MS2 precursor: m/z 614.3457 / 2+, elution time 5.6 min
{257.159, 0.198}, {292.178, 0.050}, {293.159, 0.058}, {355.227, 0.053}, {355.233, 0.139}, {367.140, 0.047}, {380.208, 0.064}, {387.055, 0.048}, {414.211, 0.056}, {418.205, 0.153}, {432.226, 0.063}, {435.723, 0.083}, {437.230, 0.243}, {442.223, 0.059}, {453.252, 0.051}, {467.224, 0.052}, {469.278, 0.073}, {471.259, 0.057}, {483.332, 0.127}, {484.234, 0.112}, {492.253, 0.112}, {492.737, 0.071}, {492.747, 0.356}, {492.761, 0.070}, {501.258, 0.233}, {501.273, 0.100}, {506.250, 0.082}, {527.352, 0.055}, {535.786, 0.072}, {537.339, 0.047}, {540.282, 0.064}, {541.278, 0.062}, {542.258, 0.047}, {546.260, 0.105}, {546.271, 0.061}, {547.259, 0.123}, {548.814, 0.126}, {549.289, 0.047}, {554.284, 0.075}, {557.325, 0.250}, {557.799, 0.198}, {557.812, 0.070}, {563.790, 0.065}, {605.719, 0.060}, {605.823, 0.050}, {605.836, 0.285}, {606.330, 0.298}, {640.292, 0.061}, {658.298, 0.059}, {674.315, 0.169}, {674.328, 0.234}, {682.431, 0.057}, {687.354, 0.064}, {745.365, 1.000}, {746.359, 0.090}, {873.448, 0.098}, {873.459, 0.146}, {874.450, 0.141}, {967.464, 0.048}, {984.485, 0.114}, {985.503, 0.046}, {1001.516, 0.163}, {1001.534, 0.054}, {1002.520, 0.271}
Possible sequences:
* LLQKAQQERN (99%)
Theoretical neutral mass: 1226.6731 Da | Precursor error: +3.0 ppm | Cleavages seen: 7 of 9 | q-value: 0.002 | Source protein: m7GpppX diphosphatase (Dcps, Q9DAR7) | Residues the ladder does not order: E8-N10
Peak identities: {"418.205": "y3+", "546.260": "y4+", "674.328": "y5+", "745.365": "y6+", "873.459": "y7+", "437.230": "y7++", "1001.516": "y8+", "501.258": "y8++", "557.799": "y9++", "355.233": "b3+", "483.332": "b4+", "682.431": "b6+", "984.485": "y8-NH3+", "492.253": "y8-H2O++", "492.747": "y8-NH3++", "549.289": "y9-NH3++", "537.339": "b5-NH3+", "605.836": "prec-NH3++", "257.159": "internal-QK", "414.211": "internal-QER"}

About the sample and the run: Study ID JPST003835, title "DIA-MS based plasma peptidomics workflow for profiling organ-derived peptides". Biological source: Mus musculus. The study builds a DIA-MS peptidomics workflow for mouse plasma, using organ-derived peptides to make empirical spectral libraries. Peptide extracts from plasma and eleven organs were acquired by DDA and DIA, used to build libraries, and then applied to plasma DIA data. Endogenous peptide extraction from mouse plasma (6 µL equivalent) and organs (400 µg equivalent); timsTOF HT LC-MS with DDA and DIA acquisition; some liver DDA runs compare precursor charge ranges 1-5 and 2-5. Sample details: material: cerebellum; extract: endogenous peptide extract. Enzyme field: none; sample not digested. Instrument for these spectra: timsTOF HT.